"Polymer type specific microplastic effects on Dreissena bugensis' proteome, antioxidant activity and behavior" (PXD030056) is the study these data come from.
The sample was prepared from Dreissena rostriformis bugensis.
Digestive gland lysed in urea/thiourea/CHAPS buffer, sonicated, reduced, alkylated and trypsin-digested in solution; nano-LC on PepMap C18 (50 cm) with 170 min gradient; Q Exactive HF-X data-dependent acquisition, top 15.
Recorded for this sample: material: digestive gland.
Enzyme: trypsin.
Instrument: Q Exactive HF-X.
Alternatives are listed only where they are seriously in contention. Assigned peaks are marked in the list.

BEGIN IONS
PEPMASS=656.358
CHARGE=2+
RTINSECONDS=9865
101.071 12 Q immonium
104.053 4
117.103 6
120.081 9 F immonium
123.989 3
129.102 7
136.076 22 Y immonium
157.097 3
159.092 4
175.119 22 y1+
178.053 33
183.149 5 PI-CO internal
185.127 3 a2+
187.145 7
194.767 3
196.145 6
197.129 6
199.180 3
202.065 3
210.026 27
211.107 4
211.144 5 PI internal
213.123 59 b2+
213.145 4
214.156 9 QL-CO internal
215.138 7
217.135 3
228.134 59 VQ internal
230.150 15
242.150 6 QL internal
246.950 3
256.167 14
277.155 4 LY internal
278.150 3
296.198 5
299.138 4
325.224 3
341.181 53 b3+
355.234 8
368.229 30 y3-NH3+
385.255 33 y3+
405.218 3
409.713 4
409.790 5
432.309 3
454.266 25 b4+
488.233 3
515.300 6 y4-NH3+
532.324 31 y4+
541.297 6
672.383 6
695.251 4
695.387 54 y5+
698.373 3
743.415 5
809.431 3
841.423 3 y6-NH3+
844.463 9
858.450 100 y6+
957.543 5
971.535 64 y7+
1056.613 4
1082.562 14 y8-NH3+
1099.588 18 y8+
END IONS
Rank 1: [Acetyl]-AVQLYYFPIR (99%)
Modifications: acetylation on the N-terminus
Share of listed intensity explained: 72%
Backbone bonds with an ion: 7 of 9
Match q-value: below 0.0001
Measured neutral mass: 1310.701 Da
Stretches of unproven order: A1-V2, P8-I9